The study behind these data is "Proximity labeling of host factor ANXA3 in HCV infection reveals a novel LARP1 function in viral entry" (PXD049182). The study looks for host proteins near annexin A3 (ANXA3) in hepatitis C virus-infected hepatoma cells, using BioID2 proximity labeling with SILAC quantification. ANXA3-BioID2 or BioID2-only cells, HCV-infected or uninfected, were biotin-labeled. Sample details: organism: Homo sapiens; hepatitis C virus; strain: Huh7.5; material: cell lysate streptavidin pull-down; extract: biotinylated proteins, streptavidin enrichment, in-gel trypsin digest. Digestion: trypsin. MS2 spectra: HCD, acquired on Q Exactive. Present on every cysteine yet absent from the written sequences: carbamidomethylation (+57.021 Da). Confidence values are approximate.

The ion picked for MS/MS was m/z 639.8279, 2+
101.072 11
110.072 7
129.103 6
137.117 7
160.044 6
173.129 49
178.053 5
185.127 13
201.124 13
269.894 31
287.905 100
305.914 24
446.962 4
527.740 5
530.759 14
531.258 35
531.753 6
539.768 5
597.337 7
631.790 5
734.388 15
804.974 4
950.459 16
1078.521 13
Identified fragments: y1 +R[+10.0083] (185.127) | y5 (597.337) | y6 +H (734.388) | y8 +TD (950.459) | y9 +Q (1078.521) | y9^2 (539.768) | b2 +TV (201.124) | y9-H2O^2 (530.759) | y9-NH3^2 (531.258) | a2 (173.129) | Q immonium (101.072) | H immonium (110.072)
Peptide matches: {"TVQTDHNAVQR[+10.0083]": "99%"}
Modifications: a heavy SILAC label on R11 | Monoisotopic mass: 1277.6352 Da | Matched intensity: 49% | Backbone bonds with an ion: 5 of 10 | Protein match: AP-1 complex subunit gamma-1 (AP1G1, O43747) | Residues whose order the peaks leave open: T1-V2, T4-D5, N7-Q10